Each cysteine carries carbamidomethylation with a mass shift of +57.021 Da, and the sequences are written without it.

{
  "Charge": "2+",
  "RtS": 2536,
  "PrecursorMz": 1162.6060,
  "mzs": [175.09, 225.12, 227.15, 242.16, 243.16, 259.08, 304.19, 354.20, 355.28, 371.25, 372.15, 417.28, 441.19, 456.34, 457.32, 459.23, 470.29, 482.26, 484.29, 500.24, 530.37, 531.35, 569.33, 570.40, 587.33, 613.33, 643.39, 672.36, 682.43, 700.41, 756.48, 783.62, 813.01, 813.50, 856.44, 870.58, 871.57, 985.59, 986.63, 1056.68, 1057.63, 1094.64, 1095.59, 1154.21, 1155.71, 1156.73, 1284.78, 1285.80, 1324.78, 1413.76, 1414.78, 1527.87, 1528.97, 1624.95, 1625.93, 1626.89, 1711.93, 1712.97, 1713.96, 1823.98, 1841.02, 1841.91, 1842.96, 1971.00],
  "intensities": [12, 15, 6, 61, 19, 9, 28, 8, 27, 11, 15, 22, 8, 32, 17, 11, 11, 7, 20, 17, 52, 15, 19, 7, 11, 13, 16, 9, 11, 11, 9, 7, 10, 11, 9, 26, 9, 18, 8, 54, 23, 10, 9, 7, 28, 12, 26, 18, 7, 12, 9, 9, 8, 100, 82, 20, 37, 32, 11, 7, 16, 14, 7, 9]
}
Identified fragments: 1624.95 [y14], 1625.93 [y14 M+1], 242.16 [b2], 1056.68 [y9], 530.37 [y4], 1711.93 [y15], 456.34 [a4], 1712.97 [y15 M+1], 304.19 [y2], 1155.71 [y10], 355.28 [b3], 1284.78 [y11], 870.58 [y7], 1057.63 [y9 M+1], 417.28 [y3], 484.29 [b4], 569.33 [y10-18^2], 985.59 [y8], 1285.80 [y11 M+1], 643.39 [y5], 1841.02 [y16], 531.35 [y4 M+1], 225.12 [b2-17], 1841.91 [y16 M+1], 613.33 [b5], 1413.76 [y12], 1156.73 [y10 M+1], 175.09 [y1], 700.41 [b6], 682.43 [b6-18], 813.01 [y14^2], 856.44 [y15^2], 756.48 [y6], 1527.87 [y13], 1414.78 [y12 M+1], 871.57 [y7 M+1], 672.36 [a6], 986.63 [y8 M+1], 1528.97 [y13 M+1], 1823.98 [y16-17]
Suggested sequence: IQLEESPNEEVADNLILIER
Certainty: secure
Modified residues: none; Calculated mass: 2323.1907 Da; Error: +2.9 ppm; Explained intensity: 79%; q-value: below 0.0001; Measured neutral mass: 2323.197 Da

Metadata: organism=Nitrosopumilus maritimus SCM1. Sample details: strain: SCM1; material: whole cells; medium: trace metal clean medium with 1 mM ammonia. The protein sample was treated with trypsin for digestion. The spectra were recorded on Orbitrap Fusion. Fragments were measured at unit resolution, so match them within 0.5 m/z.